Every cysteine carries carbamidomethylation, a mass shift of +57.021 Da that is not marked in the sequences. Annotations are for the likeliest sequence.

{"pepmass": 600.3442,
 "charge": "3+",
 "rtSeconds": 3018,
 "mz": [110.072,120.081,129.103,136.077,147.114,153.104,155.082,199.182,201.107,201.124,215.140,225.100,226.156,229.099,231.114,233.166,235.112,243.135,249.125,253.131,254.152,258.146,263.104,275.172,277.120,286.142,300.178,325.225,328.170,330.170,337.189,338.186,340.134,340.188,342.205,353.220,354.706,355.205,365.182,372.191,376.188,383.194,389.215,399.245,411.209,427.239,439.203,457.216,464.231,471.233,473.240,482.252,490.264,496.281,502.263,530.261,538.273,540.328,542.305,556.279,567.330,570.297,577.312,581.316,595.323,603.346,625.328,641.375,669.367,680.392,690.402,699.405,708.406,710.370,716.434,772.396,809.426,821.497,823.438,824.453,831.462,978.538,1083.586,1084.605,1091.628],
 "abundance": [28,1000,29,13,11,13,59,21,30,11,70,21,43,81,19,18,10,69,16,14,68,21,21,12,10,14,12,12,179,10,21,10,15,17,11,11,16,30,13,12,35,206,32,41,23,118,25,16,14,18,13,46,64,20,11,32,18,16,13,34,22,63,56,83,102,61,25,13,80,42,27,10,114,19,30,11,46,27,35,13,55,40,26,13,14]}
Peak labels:
  120.081 F immonium
  708.406 b7
  595.323 b6
  215.140 internal LT
  490.264 y4
  603.346 y5
  577.312 b6-H2O
  831.462 y7
  978.538 y8
  376.188 internal LFD
  389.215 y3
  716.434 y6
  129.103 y1-H2O
  110.072 H immonium
  821.497 b8
  690.402 b7-H2O
  1083.586 b10
  567.330 a6
  225.100 b2
  263.104 internal FD
  258.146 y2-NH3
  354.706 b7²⁺
  1091.628 y9
  464.231 b5-H2O
  473.240 y4-NH3
  542.305 b10²⁺
  372.191 y3-NH3
  275.172 y2
  342.205 internal DIL
  201.124 internal SL
  147.114 y1
  338.186 b3
  699.405 y6-NH3
Peptide candidates:
1) HSLGSLILFDILTNQK (secure, 99%)
PTMs: none
Matched intensity: 52%
Bonds covered: 12 of 15
Protein match: Triacylglycerol hydrolase DDHD2 (DDHD2, O94830)
Protein's organism: Homo sapiens
Neutral mass: 1798.011 Da
Peptide ends: one end was not made by the enzyme

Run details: Biological source: Homo sapiens. Sample details: strain: 293T; material: cell lysate; genotype: FLAG-DDHD2 overexpression; treatment: oleic acid; extract: anti-FLAG immunoprecipitation. The protease used was trypsin. How were the spectra acquired? On Orbitrap Fusion Lumos, using HCD.